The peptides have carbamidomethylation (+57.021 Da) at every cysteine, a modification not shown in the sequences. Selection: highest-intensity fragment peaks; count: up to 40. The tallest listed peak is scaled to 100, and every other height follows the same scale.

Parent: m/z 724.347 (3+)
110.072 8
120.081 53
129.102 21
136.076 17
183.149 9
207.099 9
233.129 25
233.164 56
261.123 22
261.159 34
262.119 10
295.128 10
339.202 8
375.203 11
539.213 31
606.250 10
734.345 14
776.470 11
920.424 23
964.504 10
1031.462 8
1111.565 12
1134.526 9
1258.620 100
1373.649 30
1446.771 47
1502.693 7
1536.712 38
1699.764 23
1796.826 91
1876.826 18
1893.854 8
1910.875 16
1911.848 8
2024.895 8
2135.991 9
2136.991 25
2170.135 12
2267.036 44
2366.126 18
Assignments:
- 295.128: y2
- 606.250: y5
- 734.345: y6
- 920.424: y7
- 1258.620: y10
- 1373.649: y11
- 1536.712: y12
- 1699.764: y13
- 1796.826: y14
- 1910.875: y15
- 261.159: b2
- 375.203: b3
- 1031.462: y8-NH3
- 1893.854: y15-NH3
- 233.164: a2
- 233.129: int. PY-CO
- 261.123: int. PY
- 262.119: int. FN
- 339.202: int. PLQ
- 539.213: int. PYYD
- 110.072: H immonium
- 120.081: F immonium
- 136.076: Y immonium
Potential peptides:
#1 LFNPYYDPLQWKSSHFE (99%)
Chemical formula: C105H139N23O28
Explained intensity: 70%
Source protein: Secretogranin-1 (CHGB, P05060)
Location: 521-537
Taxon: Homo sapiens

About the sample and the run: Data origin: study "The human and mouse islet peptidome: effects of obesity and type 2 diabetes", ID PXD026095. Species in the dataset: Homo sapiens and Mus musculus. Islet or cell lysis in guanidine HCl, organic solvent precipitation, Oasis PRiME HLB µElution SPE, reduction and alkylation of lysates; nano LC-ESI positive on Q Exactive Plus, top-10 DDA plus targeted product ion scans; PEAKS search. Digestion protocol: none (no protease).